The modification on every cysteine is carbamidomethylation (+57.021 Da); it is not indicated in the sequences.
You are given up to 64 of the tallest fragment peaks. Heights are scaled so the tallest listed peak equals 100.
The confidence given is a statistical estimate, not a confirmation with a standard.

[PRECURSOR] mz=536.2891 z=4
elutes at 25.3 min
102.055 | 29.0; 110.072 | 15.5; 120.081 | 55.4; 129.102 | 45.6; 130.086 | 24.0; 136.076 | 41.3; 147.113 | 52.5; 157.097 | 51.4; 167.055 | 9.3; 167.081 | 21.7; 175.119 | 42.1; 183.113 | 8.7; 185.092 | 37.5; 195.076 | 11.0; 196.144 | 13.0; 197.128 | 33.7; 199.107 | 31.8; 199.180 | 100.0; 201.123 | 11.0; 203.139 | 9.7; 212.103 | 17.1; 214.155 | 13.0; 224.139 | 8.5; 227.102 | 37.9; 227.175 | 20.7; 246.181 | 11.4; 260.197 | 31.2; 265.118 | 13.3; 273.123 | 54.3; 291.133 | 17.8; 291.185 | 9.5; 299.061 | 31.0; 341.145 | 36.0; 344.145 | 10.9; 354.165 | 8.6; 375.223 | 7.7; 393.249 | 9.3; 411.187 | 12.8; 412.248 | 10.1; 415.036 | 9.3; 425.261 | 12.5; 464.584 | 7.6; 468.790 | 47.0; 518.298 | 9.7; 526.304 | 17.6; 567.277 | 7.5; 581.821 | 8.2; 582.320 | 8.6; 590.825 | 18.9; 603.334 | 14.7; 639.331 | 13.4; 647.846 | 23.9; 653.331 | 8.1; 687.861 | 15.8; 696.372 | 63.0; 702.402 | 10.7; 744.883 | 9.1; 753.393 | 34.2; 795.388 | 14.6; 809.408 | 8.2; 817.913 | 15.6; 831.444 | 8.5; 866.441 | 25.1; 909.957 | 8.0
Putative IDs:
1. IIPSPENPNEDILERHIR: almost certain, 99%
Formula: C93H152N28O30
Bonds covered: 14 of 17
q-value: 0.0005
Residues the ladder does not order: L13-E14, H16-I17
What each peak is:
| m/z | ion |
|---|---|
| 199.180 | a2 |
| 696.372 | y11++ |
| 468.790 | y7++ |
| 175.119 | y1 |
| 341.145 | int PEN |
| 753.393 | y12++ |
| 102.055 | immonium E |
| 866.441 | y14++ |
| 647.846 | y10++ |
| 227.175 | b2 |
| 590.825 | y9++ |
| 526.304 | y8++ |
| 687.861 | y11-NH3++ |
| 817.913 | y13++ |
| 110.072 | immonium H |
| 639.331 | y16+++ |
| 411.187 | int PSPE |
| 425.261 | y3 |
| 412.248 | y6++ |
| 291.185 | y4++ |
| 393.249 | b4-H2O |
| 744.883 | y12-NH3++ |
| 582.320 | y9-H2O++ isotope |
| 809.408 | y13-NH3++ |
| 581.821 | y9-H2O++ |
| 909.957 | y15++ |
| 464.584 | y11+++ |

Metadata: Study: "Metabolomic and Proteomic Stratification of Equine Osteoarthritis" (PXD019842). Organism(s): Equus caballus. Peptides were generated by digestion with trypsin. The instrument used was Q Exactive.